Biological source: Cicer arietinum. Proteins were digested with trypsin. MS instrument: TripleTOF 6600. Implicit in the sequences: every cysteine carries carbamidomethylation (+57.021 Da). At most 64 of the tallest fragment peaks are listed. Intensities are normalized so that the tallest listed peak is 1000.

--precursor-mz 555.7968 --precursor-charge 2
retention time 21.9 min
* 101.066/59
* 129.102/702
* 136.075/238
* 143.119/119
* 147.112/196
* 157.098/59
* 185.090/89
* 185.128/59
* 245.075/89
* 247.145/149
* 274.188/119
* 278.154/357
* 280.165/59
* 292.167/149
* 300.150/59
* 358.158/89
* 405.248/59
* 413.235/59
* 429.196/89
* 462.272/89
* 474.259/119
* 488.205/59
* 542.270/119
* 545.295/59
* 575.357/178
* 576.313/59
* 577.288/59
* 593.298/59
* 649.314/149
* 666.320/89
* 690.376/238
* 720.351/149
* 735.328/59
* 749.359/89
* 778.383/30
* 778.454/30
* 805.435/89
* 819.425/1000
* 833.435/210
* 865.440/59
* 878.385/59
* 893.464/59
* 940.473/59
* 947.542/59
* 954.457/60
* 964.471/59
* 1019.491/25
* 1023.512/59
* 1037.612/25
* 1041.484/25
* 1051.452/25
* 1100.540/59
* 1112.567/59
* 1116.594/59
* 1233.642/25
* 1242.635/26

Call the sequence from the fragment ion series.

Since the precursor at m/z 555.7968 has charge 2+, its neutral mass is 1109.579 Da.

y-ion series, C-terminus onward, starting at 19.018 (water plus a proton):
y1 147.112: +128.094 = K
y2 278.154: +131.042 = M
y4 462.272: +184.118 = a gap that may be A + L/I (this step gives no order)
y5 575.357: +113.085 = L/I
y6 690.376: +115.019 = D
y7 819.425: +129.049 = E
MH+ minus the last y ion: 291.16 = a gap that may be K + Y (this step gives no order)

b-ion series, N-terminus onward, starting at 1.007 (a proton):
b2 292.167: +291.160 = a gap that may be K + Y (this step gives no order)
b? 649.314: +357.147 = a gap of unknown composition
b? 720.351: +71.037 = A
b? 833.435: +113.084 = L/I
b? 964.471: +131.036 = M
What remains between the final b ion and the whole peptide (MH+, less water)? 128.10 = K

Combined: {291.160}EDLALMK. These steps give only the mass of each gap. I and L are not distinguished.

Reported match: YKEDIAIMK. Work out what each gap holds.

YK weighs 291.158, for the gap of 291.160.
The peptide's calculated mass is 1109.579 Da.

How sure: 0.99
What each peak is: y1 = 147.112; y2 = 278.154; y4 = 462.272; y5 = 575.357; y6 = 690.376; y7 = 819.425; y8++ = 474.259; b2 = 292.167; b5 = 649.314; b6 = 720.351; b7 = 833.435; b8 = 964.471; y1-H2O = 129.102; a7 = 805.435; internal-IA = 185.128; internal-ED = 245.075; internal-EDI = 358.158; internal-DIAI = 413.235; internal-EDIA = 429.196; Imm-Y = 136.075